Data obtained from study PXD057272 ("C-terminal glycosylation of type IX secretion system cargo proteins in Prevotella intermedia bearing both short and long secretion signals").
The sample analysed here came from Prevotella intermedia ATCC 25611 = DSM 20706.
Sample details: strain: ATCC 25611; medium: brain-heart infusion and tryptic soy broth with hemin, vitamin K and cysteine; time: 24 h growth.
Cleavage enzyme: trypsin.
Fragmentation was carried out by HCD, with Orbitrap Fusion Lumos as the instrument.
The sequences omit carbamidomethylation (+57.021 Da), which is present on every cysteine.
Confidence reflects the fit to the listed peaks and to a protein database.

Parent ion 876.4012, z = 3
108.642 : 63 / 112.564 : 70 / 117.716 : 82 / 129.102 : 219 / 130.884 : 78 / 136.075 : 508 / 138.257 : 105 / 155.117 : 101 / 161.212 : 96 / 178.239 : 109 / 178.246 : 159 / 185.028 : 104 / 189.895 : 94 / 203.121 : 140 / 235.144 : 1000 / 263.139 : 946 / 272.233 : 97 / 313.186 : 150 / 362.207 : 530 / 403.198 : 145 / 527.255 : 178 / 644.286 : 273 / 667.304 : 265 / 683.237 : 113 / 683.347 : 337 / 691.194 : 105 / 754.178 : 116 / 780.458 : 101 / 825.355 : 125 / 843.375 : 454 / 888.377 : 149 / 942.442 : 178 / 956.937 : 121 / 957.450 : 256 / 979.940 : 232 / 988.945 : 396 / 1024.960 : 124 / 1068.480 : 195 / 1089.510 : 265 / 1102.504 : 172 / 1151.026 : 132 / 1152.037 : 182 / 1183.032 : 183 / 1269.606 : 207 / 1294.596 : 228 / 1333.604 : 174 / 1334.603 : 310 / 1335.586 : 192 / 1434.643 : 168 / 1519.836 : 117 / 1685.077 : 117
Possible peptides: {"YVVMSAPSKDDTPM(+15.99)FVCGVNHEK": "90%"}
Monoisotopic mass: 2626.1866 Da | Precursor mass error: -1.8 ppm | Intensity explained: 64% | Cleavages seen: 10 of 22 | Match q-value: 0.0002 | Order not fixed by the main ion series: Y1-V2, M4-A6, P7-D11, P13-M14, G18-V19, N20-K23
Ions assigned:
235.144: a2
263.139: b2
362.207: b3
136.075: immonium Y
843.375: y7
988.945: y17(2+)
683.347: y6
644.286: int PSKDDT
1089.510: y9
667.304: y11(2+)
979.940: y17-18(2+)
1294.596: b12
129.102: y1-18
1269.606: y11-64
1183.032: y21(2+)
942.442: y8
527.255: y4
1333.604: y11
1434.643: y12
313.186: int PSK
1151.026: y21-64(2+)